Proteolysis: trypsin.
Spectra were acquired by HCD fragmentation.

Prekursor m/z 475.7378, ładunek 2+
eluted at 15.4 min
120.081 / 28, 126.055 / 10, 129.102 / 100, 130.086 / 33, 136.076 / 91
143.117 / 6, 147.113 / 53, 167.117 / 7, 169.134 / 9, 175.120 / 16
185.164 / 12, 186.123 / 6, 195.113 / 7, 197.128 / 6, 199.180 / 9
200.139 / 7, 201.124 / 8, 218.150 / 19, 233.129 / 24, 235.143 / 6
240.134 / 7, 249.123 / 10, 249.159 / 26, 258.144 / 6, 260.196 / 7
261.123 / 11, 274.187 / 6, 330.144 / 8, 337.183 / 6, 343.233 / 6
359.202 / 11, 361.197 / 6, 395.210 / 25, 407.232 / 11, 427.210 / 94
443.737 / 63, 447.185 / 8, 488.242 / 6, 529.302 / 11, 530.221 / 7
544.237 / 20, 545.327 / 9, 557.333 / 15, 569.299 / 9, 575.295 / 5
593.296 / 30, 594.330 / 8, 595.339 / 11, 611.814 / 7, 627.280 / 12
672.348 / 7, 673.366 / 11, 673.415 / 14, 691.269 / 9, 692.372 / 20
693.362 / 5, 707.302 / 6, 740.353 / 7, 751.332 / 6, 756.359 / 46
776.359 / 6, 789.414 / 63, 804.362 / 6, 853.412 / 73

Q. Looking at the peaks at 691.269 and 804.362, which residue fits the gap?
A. The spacing of 113.093 matches leucine or isoleucine (L/I), whose residue mass is 113.084.

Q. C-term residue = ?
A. Residue: lysine (K).

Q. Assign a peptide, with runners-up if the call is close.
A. PPYADM[Oxidation]IK (very high)

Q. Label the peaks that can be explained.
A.
129.102 → y1-H2O
130.086 → y1-NH3
136.076 → Y immonium
147.113 → y1
167.117 → a2
195.113 → b2
233.129 → internal PY-CO
260.196 → y2
261.123 → internal PY
343.233 → y3-CH4SO
395.210 → y7-CH4SO 2+
407.232 → y3
427.210 → y7 2+
443.737 → precursor-CH4SO 2+
447.185 → internal PYAD
544.237 → b5
593.296 → y5
627.280 → b6-CH4SO
691.269 → b6
707.302 → internal PYADM[Oxidation]I
756.359 → y6
776.359 → a7
789.414 → y7-CH4SO
804.362 → b7
853.412 → y7

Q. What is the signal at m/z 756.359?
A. The ion y6 accounts for m/z 756.359: the last 6 residues (YADMIK), charge 1+.

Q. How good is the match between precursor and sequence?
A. The computed m/z is 475.7362; the error is therefore +3.3 ppm.

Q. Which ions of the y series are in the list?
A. y1, y2, y3, y5, y6 and y7.

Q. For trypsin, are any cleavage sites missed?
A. There are none.